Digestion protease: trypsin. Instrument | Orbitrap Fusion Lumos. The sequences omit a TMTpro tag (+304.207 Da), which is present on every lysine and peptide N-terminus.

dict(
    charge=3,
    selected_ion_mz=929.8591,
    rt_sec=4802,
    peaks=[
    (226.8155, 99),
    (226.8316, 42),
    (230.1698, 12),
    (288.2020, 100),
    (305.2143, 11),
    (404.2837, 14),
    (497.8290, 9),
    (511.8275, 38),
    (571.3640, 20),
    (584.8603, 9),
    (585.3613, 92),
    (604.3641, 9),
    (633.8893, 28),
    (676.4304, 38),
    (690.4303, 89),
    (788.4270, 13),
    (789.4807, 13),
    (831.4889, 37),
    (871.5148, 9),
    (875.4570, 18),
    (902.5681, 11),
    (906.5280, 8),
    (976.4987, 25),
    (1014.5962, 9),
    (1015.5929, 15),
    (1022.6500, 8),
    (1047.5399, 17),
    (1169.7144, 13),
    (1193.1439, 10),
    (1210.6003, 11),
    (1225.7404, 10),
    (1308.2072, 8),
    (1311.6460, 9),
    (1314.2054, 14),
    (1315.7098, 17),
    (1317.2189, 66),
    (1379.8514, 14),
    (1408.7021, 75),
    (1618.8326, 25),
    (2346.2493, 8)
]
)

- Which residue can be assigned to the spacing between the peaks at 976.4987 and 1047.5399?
  The interval measures 71.0412 and matches alanine (A), residue mass 71.0371.

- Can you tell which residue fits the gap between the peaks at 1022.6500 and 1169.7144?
  Spacing 147.0644 -> phenylalanine (F), residue mass 147.0684.

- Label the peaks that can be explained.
  - y2, 288.2020
- y8, 788.4270
- y9, 875.4570
- y10, 976.4987
- y11, 1047.5399
- y12, 1210.6003
- y13, 1311.6460
- y14, 1408.7021
- y16, 1618.8326
- b1, 404.2837
- b4, 1022.6500
- b4++, 511.8275
- b5, 1169.7144
- b5++, 585.3613
- b6++, 633.8893
- b7, 1379.8514
- b7++, 690.4303
- b9++, 789.4807
- b11++, 906.5280
- tag ion, 305.2143

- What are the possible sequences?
  VGKEFPLPTYATSGSAGLDLR
Certainty: near certain